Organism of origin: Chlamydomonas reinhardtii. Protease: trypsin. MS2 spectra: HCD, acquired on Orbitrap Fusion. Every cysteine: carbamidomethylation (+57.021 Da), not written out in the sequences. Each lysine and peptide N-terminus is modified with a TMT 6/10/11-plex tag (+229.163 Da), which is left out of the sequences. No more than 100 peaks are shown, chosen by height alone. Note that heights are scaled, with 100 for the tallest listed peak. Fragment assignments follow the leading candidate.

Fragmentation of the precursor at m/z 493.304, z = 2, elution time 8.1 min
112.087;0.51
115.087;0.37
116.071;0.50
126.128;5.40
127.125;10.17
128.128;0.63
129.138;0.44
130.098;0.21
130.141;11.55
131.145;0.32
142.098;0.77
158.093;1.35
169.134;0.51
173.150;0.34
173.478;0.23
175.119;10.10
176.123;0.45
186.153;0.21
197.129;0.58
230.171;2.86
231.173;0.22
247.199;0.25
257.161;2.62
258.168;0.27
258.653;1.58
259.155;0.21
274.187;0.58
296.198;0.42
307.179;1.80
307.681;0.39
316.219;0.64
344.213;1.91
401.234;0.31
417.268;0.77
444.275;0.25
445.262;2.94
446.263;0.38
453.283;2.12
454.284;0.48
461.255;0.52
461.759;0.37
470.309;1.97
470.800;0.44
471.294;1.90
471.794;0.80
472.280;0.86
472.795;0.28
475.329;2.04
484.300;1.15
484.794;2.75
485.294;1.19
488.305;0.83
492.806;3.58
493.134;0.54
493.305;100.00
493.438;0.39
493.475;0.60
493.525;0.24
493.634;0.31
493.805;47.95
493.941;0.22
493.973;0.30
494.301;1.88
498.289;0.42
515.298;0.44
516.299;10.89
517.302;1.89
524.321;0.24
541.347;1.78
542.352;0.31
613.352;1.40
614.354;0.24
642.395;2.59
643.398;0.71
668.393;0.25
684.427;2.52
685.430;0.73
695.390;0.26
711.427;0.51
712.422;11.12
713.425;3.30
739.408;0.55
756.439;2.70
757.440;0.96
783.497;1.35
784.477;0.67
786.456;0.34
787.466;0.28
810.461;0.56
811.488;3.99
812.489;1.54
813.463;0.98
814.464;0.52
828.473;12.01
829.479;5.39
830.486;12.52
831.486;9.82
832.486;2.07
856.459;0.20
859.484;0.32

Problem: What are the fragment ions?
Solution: 175.119 [y1+ +R]; 274.187 [y2+ +V]; 470.309 [y4+ +PV]; 541.347 [y5+ +A]; 642.395 [y6+ +T]; 344.213 [b1+ +N]; 445.262 [b2+ +T]; 516.299 [b3+ +A]; 613.352 [b4+ +P]; 712.422 [b5+ +V]; 811.488 [b6+ +V]; 158.093 [y1-NH3+]; 257.161 [y2-NH3+]; 453.283 [y4-NH3+]; 524.321 [y5-NH3+]; 498.289 [b3-H2O+]; 695.390 [b5-NH3+]; 316.219 [a1+]; 417.268 [a2+]; 488.305 [a3+]; 684.427 [a5+]; 783.497 [a6+]; 484.300 [p-H2O++]; 484.794 [p-NH3++]; 493.305 [p++]; 169.134 [internal PV-CO]; 197.129 [internal PV]; 296.198 [internal PVV]; 112.087 [imm(R-NH3)]; 230.171 [tag ion]; 126.128 [reporter]; 127.125 [reporter]; 128.128 [reporter]; 129.138 [reporter]; 130.141 [reporter]; 131.145 [reporter]; 176.123 [y1+ iso1]; 231.173 [tag ion iso1]; 446.263 [b2+ iso1]; 454.284 [y4-NH3+ iso1]; 485.294 [p-NH3++ iso1]; 517.302 [b3+ iso1]; 542.352 [y5+ iso1]; 614.354 [b4+ iso1]; 643.398 [y6+ iso1]; 685.430 [a5+ iso1]; 713.425 [b5+ iso1]; 812.489 [b6+ iso1]

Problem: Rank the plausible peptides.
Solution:
  NTAPVVR (very strong, 99%)

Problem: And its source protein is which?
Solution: C-type lectin domain-containing protein (CHLRE_06g309951v5, A0A2K3DRP3), residues 4167 to 4173.